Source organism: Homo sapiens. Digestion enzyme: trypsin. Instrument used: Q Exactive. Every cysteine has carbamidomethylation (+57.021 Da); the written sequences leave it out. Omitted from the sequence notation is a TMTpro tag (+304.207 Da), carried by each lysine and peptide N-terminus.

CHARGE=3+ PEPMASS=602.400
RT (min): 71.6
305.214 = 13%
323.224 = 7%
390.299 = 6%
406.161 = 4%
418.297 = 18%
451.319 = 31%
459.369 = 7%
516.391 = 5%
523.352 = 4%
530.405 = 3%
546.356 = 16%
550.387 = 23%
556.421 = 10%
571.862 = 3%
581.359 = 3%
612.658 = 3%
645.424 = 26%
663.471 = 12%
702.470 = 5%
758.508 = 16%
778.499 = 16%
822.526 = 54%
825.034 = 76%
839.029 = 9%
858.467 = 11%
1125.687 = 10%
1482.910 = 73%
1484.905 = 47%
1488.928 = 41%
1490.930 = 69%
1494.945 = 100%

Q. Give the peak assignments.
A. 451.32: y1+ | 550.39: y2+ | 663.47: y3+ | 778.50: y4+ | 418.30: b1+ | 546.36: b2+ | 645.42: b3+ | 758.51: b4+ | 571.86: b7++ | 1125.69: b7-NH3+ | 390.30: a1+ | 305.21: tag ion

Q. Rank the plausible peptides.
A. LQVLLRDIVK, 0.99